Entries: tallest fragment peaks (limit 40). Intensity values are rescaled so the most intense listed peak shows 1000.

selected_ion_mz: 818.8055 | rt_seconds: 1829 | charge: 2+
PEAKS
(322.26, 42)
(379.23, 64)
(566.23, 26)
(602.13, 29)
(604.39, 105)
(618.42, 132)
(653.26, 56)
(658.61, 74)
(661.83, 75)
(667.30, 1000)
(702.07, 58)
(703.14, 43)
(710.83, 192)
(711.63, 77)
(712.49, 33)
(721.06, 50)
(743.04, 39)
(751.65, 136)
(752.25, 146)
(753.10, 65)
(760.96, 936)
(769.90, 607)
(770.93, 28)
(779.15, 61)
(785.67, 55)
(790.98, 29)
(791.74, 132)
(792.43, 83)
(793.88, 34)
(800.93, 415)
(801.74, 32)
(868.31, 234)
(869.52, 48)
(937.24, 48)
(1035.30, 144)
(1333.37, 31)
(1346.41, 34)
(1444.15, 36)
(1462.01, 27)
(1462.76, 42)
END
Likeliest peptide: ESSPSNS[Phospho]PS[Phospho]PQGFR, 0.98
PTMs: phosphorylation on S7 and phosphorylation on S9 | Elemental formula: C61H95N19O30P2 | Precursor mass error: -0.2 ppm | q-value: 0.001 | Source protein: Rab11 family-interacting protein 1 (Rab11fip1, Q9D620) | Residues: 338-351
Fragment matches: y2 at 322.26, y3 at 379.23, b6 at 602.13, y5 at 604.39, y11-H3PO4++ at 618.42, y12-H3PO4++ at 661.83, y11++ at 667.30, y12++ at 710.83, b7-NH3 at 752.25, b7-NH3 M+1 at 753.10, p-H3PO4++ at 769.90, y7 at 868.31, y8-H3PO4 at 937.24, y8 at 1035.30, y11 at 1333.37

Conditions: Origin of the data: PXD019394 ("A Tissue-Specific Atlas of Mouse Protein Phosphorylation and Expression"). organism=Mus musculus. Recorded for this sample: run type: fraction series; material: testis; extract: phosphopeptides, SCX-IMAC enrichment; fraction: 2. Digestion enzyme: trypsin. Mass spectrometer: LTQ Orbitrap. Fragmentation method: CID. Expect fragment mass errors of up to 0.5 m/z.